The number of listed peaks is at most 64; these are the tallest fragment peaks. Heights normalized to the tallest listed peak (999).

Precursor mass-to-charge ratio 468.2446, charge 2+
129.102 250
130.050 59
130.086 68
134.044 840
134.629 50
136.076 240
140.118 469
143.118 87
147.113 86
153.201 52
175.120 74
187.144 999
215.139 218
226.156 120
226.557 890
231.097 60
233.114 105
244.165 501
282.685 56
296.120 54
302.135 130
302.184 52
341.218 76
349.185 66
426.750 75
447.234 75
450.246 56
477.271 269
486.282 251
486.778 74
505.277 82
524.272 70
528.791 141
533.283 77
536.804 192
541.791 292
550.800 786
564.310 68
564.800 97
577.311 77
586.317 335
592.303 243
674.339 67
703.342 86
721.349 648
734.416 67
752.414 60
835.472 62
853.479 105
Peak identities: 175.120 [y1]; 349.185 [y3]; 592.303 [y5]; 721.349 [y6]; 215.139 [b2]; 674.339 [b6]; 703.342 [y6-H2O]; 187.144 [a2]
Proposed peptides: {"LTEKDSSR": "confident"}
Mods: none
Elemental formula: C37H66N12O16
Monoisotopic mass: 934.4720 Da
Precursor mass error: +2.9 ppm
Backbone bonds with an ion: 5 of 7
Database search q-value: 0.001
Neutral mass: 934.475 Da

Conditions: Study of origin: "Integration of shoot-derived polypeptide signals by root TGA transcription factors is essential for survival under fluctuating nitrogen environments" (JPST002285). The analysed material came from Arabidopsis thaliana. The study asks how root TGA1 and TGA4 transcription factors integrate shoot-derived nitrogen deficiency signals (CEPD1, CEPD2, CEPDL2) and sufficiency signals (GrxS1-S8) to regulate high-affinity nitrate uptake in Arabidopsis. For digestion, trypsin was used. Precursors were fragmented using HCD; instrument: Orbitrap Exploris 480.